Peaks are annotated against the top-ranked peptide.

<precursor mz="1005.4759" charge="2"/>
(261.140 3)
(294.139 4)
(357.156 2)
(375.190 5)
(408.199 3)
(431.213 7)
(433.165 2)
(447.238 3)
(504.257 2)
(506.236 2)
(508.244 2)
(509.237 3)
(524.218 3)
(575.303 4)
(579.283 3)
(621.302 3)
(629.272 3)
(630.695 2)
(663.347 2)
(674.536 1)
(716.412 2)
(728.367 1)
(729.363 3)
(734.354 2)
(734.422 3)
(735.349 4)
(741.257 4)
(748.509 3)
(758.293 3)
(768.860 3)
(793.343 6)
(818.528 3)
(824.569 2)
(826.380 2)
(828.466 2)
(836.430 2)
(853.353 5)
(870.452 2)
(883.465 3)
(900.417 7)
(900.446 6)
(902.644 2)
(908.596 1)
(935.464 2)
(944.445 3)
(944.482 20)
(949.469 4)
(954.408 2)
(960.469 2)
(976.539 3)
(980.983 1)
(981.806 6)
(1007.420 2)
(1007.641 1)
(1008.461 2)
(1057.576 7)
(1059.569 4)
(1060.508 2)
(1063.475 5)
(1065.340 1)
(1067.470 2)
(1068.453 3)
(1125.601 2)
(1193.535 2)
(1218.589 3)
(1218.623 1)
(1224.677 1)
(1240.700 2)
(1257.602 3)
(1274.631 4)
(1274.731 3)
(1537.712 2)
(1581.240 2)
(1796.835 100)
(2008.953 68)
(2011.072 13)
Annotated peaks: 506.236 is y4, 621.302 is b5, 734.354 is y6, 768.860 is y13^2, 793.343 is b7, 944.482 is y8, 1057.576 is y9, 1257.602 is y11-17, 1274.631 is y11, 1796.835 is y15
Top hit: NVPYFDGC[+57.0215]LPIEVMAER 0.99
Elemental formula: C89H136N22O27S2
Mass error: -0.7 ppm
Intensity explained: 37%
Backbone bonds with an ion: 9 of 16
From protein: Methylenetetrahydrofolate--tRNA-(uracil-5-)-methyltransferase TrmFO (trmFO, Q9A566)
Protein's organism: Caulobacter vibrioides
Specificity: one end was not made by the enzyme

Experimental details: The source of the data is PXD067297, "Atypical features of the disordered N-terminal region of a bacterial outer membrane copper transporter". Sample species: Caulobacter vibrioides NA1000. Conditions of this sample: strain: NA1000; medium: PYE. Protease used: trypsin. Spectra from timsTOF Pro.